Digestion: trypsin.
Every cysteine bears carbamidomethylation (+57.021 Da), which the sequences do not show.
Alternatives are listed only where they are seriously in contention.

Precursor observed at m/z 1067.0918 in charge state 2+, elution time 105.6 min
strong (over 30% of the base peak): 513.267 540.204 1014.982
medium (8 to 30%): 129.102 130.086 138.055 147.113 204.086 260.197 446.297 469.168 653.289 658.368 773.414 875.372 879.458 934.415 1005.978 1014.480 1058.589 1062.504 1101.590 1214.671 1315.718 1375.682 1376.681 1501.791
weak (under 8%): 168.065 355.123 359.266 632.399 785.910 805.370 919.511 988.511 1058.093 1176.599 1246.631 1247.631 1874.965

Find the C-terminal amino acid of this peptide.
It is lysine (K).

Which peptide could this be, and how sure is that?
1) STTLRVDQSILTGESVSVIK, probability 99%

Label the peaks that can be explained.
260.197: y2; 1214.671: b11; 1101.590: b10; 773.414: b7; 147.113: y1; 129.102: y1-H2O; 446.297: y4; 1058.589: parent-NH3 2+; 1315.718: b12; 130.086: y1-NH3; 1501.791: b14; 658.368: b12 2+; 879.458: b17-NH3 2+; 632.399: y6; 988.511: b9; 1058.093: parent-H2O 2+; 359.266: y3; 785.910: b15-H2O 2+; 919.511: y9

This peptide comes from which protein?
Sarcoplasmic/endoplasmic reticulum calcium ATPase 1 (Atp2a1, Q8R429), residues 170 to 189; number of other genes with the same peptide: 1.

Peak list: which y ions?
y1, y2, y3, y4, y6 and y9.

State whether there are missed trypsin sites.
1 missed, following R5.